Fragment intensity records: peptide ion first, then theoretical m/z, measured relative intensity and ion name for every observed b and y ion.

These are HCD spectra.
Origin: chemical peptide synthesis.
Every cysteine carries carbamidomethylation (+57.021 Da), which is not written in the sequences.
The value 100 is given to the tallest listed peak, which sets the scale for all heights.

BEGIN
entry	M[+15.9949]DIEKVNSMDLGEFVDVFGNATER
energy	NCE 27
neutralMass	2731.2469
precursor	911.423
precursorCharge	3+
# mass rel_int assignment
175.119 16 y1+
263.070 11 b2+
304.162 6 y2+
376.154 18 b3+
405.209 13 y3+
476.246 6 y4+
505.196 9 b4+
590.255 29 b10++
590.289 9 y5+
633.291 4 b5+
646.797 7 b11++
647.311 86 y6+
675.307 14 b12++
732.360 13 b6+
739.829 46 b13++
794.379 100 y7+
813.363 23 b14++
846.403 11 b7+
862.897 4 b15++
893.448 33 y8+
920.411 13 b16++
933.435 5 b8+
1008.474 100 y9+
1064.475 9 b9+
1107.543 49 y10+
1179.502 17 b10+
1254.611 25 y11+
1292.586 9 b11+
1349.608 4 b12+
1383.654 4 y12+
1440.675 10 y13+
1478.650 9 b13+
END

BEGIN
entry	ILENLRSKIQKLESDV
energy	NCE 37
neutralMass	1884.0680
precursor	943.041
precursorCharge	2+
# mass rel_int assignment
118.086 25 y1+
227.175 87 b2+
233.113 24 y2+
598.362 26 b10++
662.409 74 b11++
690.367 25 y6+
718.951 61 b12++
739.446 38 b6+
783.472 64 b13++
884.502 24 b15++
954.573 100 b8+
1067.657 77 b9+
1195.716 73 b10+
1323.811 60 b11+
END

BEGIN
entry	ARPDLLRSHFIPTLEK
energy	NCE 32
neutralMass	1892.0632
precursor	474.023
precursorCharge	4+
# mass rel_int assignment
147.113 6 y1+
228.146 3 b2+
276.155 5 y2+
277.158 1 b5++
294.174 18 y5++
349.533 6 b9+++
389.239 10 y3+
398.556 5 b10+++
411.751 2 b7++
436.251 1 b11+++
440.225 6 b4+
455.267 2 b8++
485.289 1 y12+++
490.287 8 y4+
502.284 1 b13+++
523.796 100 b9++
553.309 1 b5+
555.982 1 y14+++
587.340 54 y5+
597.331 76 b10++
653.873 17 b11++
700.424 2 y6+
752.923 3 b13++
809.465 1 b14++
909.526 1 b8+
1046.585 1 b9+
END

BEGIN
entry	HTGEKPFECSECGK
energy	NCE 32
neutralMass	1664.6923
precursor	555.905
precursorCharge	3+
# mass rel_int assignment
147.113 49 y1+
204.134 43 y2+
239.114 70 b2+
325.666 6 b6++
364.165 65 y3+
399.201 19 b7++
425.178 20 b4+
463.722 7 b8++
493.208 11 y4+
553.273 40 b5+
557.221 51 y9++
580.240 30 y5+
621.268 16 y10++
714.300 66 y12++
740.270 53 y6+
764.824 100 y13++
869.313 33 y7+
1016.381 21 y8+
1113.434 57 y9+
END

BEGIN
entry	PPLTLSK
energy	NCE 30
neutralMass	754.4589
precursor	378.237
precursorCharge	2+
# mass rel_int assignment
147.113 24 y1+
195.113 3 b2+
234.145 21 y2+
308.197 6 b3+
329.710 56 y6++
347.229 10 y3+
409.245 11 b4+
448.277 29 y4+
522.329 8 b5+
561.361 17 y5+
609.361 5 b6+
658.413 100 y6+
END

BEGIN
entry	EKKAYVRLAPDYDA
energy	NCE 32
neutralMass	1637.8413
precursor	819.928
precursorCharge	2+
# mass rel_int assignment
580.225 49 y5+
636.359 18 b11++
691.359 28 y12++
755.407 91 y13++
775.404 18 b13++
1059.631 38 b9+
1182.579 37 y10+
1253.616 100 y11+
1271.711 16 b11+
1381.711 42 y12+
END

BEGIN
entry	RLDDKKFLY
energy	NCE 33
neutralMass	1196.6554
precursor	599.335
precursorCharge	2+
# mass rel_int assignment
182.081 24 y1+
270.192 2 b2+
295.165 21 y2+
378.722 27 b6++
385.219 24 b3+
452.256 63 b7++
500.246 58 b4+
508.798 100 b8++
570.329 4 y4+
628.341 28 b5+
698.424 5 y5+
756.436 50 b6+
813.451 3 y6+
903.505 16 b7+
END

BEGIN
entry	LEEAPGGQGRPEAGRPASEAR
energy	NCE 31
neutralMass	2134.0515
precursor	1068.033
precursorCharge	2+
# mass rel_int assignment
175.119 17 y1+
246.156 37 y2+
630.321 25 y6+
741.382 12 y14++
846.930 27 y17++
882.448 100 y18++
914.480 26 y9+
945.459 26 b19++
946.970 47 y19++
980.977 44 b20++
995.490 24 b10+
1140.576 15 y11+
1221.586 42 b12+
1505.745 14 b15+
END

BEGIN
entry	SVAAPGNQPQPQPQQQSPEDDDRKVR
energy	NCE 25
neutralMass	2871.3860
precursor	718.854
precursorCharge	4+
# mass rel_int assignment
175.119 1 y1+
187.108 12 b2+
258.145 21 b3+
279.695 1 y4++
329.182 15 b4+
337.209 1 y5++
394.722 1 y6++
426.235 1 b5+
452.236 1 y7++
483.256 1 b6+
558.383 1 y4+
565.283 1 y9++
566.612 14 y14+++
597.299 1 b7+
608.799 2 y10++
609.298 1 y15+++
641.649 19 y16+++
672.829 2 y11++
673.410 1 y5+
716.686 9 y18+++
725.358 7 b8+
736.858 3 y12++
759.372 1 y19+++
788.437 1 y6+
797.386 1 y20+++
800.887 1 y13++
816.393 1 y21+++
822.410 1 b9+
848.744 54 y22+++
849.414 100 y14++
867.076 1 b24+++
872.423 5 y23+++
896.102 9 y24+++
913.443 1 y15++
950.469 6 b10+
961.969 34 y16++
1025.999 1 y17++
1074.525 7 y18++
1138.554 1 y19++
1175.580 1 b12+
1272.613 1 y22++
1272.633 1 b13+
END